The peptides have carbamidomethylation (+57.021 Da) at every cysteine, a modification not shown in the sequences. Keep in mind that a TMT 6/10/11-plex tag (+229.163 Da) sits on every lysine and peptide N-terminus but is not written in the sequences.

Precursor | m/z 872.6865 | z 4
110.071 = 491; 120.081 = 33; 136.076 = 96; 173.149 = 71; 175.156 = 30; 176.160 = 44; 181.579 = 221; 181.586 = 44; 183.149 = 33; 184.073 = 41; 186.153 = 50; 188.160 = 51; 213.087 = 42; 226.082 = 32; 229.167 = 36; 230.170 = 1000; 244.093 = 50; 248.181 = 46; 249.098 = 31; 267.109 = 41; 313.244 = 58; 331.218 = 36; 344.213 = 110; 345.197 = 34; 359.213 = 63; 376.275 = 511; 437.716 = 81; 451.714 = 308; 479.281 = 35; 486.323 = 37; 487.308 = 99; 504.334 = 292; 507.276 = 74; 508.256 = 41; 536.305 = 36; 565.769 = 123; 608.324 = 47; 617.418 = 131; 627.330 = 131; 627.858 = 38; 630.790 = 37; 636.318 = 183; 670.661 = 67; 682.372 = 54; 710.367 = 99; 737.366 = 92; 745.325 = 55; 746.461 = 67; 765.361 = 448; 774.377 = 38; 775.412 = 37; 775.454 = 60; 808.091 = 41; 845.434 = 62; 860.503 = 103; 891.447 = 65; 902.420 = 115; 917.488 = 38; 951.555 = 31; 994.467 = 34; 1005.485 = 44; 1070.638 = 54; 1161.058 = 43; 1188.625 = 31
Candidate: NYEEHIDENDYKLES[Phospho]PLNEIQK [very likely]
Molecular formula: C142[13C]12H239N33[15N]3O53P
Precursor error: +0.1 ppm
Intensity explained: 70%
Bond coverage: 13 of 21
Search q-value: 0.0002
Protein: CLASP domain-containing protein, putative (PF3D7_1449100, Q8IKY3)
Residues: 95-116
Taxon: Plasmodium falciparum
Neutral mass: 3486.717 Da
Order taken from the database: E8-S15, P16-L17
Identified fragments: {"110.07": "Imm-H", "136.08": "Imm-Y", "226.08": "internal-EN-H2O", "230.17": "intact tag", "244.09": "internal-EN", "249.10": "internal-EH-H2O", "267.11": "internal-EH", "344.21": "b1", "376.28": "y1", "451.71": "b5^2", "479.28": "a2", "486.32": "y2-H2O", "487.31": "y2-NH3", "504.33": "y2", "507.28": "b2", "508.26": "b6^2", "565.77": "b7^2", "608.32": "a3", "617.42": "y3", "636.32": "b3", "737.37": "a4", "746.46": "y4", "765.36": "b4", "860.50": "y5", "902.42": "b5", "951.56": "y12-H3PO4^2", "1070.64": "y7"}

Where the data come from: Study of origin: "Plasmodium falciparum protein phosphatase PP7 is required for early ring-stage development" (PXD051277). Sample species: Plasmodium falciparum 3D7. Experimental condition: strain: 3D7 DiCre PP7-HA:loxP; material: schizonts (saponin-lysed parasite pellet); medium: RPMI 1640 with Albumax II in human erythrocytes; extract: SMOAC phosphopeptide enrichment, basic reversed-phase fractionation; tmt channels: vehicle (DMSO) vs rapamycin-induced PP7 disruption, 5 each; fraction: fraction 4. Proteins were subjected to digestion with trypsin. Fragmentation: HCD; instrument: Orbitrap Eclipse.